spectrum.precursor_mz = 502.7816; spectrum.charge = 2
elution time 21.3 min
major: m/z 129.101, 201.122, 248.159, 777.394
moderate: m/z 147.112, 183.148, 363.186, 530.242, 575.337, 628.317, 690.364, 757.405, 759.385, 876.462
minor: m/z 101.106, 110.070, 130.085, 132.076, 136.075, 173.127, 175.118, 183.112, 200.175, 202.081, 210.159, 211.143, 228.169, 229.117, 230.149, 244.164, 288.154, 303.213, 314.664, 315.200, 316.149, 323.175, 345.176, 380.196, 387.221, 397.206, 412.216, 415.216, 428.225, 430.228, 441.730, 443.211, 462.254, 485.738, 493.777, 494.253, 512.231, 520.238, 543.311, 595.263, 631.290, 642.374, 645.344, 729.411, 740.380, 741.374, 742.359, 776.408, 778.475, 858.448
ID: KVSN[Deamidated]LVDTK
Confidence: 99%
Alternative assignments: none
Modified residues: deamidation on N4
Formula: C43H77N11O16
Theoretical neutral mass: 1003.5550 Da
Bond coverage: 8 of 8
Protein's organism: Flavobacterium johnsoniae
Neutral mass: 1003.549 Da
Order not shown by the fragments: none
Fragment annotation:
mz,ion
147.112,y(1)
248.159,y(2)
363.186,y(3)
462.254,y(4)
575.337,y(5)
690.364,y(6)
777.394,y(7)
876.462,y(8)
228.169,b(2)
315.200,b(3)
430.228,b(4)
543.311,b(5)
642.374,b(6)
757.405,b(7)
858.448,b(8)
129.101,y(1)-H2O
130.085,y(1)-NH3
230.149,y(2)-H2O
345.176,y(3)-H2O
759.385,y(7)-H2O
380.196,y(7)-H2O++
210.159,b(2)-H2O
211.143,b(2)-NH3
412.216,b(4)-H2O
740.380,b(7)-NH3
101.106,a(1)
200.175,a(2)
729.411,a(7)
493.777,p-H2O++
201.122,N[Deamidated]L-CO internal
229.117,N[Deamidated]L internal
316.149,SN[Deamidated]L internal
415.216,VSN[Deamidated]L internal
443.211,N[Deamidated]LVD internal

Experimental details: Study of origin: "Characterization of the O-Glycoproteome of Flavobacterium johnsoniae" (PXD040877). This sample is of Flavobacterium johnsoniae UW101 origin. Conditions of this sample: strain: UW101; material: soluble fraction; extract: SDS-PAGE gel bands, trypsin digest. Enzyme: trypsin. Which instrument? Orbitrap Fusion Lumos.